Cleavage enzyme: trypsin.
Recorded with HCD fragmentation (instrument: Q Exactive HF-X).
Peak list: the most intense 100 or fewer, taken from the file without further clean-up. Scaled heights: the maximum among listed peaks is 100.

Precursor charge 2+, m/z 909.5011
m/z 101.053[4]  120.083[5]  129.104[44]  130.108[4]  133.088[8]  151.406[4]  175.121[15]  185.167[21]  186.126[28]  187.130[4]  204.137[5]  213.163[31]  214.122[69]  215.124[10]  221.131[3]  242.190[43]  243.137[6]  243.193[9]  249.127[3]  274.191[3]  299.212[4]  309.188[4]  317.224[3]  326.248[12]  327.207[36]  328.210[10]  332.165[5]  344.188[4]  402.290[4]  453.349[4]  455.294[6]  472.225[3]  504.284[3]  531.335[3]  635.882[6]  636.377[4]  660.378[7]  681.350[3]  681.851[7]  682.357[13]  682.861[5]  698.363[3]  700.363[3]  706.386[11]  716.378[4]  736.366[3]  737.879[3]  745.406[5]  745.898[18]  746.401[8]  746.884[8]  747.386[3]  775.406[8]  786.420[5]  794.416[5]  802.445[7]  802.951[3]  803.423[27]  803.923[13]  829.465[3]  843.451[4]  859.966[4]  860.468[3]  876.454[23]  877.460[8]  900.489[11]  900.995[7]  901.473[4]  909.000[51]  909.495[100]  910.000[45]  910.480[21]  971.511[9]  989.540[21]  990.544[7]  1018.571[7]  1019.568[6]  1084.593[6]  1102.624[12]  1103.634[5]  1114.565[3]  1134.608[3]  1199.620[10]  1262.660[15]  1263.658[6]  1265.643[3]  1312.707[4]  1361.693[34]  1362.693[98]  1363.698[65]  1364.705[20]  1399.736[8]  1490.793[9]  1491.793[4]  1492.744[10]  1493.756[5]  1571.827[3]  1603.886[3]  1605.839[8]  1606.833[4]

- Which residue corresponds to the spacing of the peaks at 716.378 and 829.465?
  The interval measures 113.087 and matches leucine or isoleucine (L/I), residue mass 113.084.

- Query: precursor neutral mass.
  1816.988 Da, which is the difference m/z − 1.00728 multiplied by 2.

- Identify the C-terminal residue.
  R = arginine.

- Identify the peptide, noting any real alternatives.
  VILETC[Carbamidomethyl]LLTDEEKVR
Match confidence: probable, 95%

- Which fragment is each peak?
  175.121: y1; 185.167: a2; 213.163: b2; 274.191: y2; 326.248: b3; 344.188: int LET; 402.290: y3; 455.294: b4; 531.335: y4; 660.378: y5; 682.357: y11^2+; 682.861: y11^2+ isotope; 698.363: b6-H2O; 716.378: b6; 737.879: y12-H2O^2+; 746.884: y12^2+; 747.386: y12^2+ isotope; 775.406: y6; 794.416: y13-H2O^2+; 803.423: y13^2+; 803.923: y13^2+ isotope; 829.465: b7; 859.966: y14^2+; 860.468: y14^2+ isotope; 876.454: y7; 877.460: y7 isotope; 900.489: precursor-H2O^2+; 900.995: precursor-H2O^2+ isotope; 909.495: precursor^2+; 910.000: precursor^2+ isotope; 989.540: y8; 990.544: y8 isotope; 1102.624: y9; 1103.634: y9 isotope; 1262.660: y10; 1263.658: y10 isotope; 1492.744: y12; 1493.756: y12 isotope; 1605.839: y13; 1606.833: y13 isotope
Probable second peptide in the scan: NVLKPMDSSLNITLDR (2+, m/z 908.50): 214.122: b2; 327.207: b3; 504.284: y4; 1018.571: y9; 1199.620: b11; 1312.707: b12; 1361.693: y12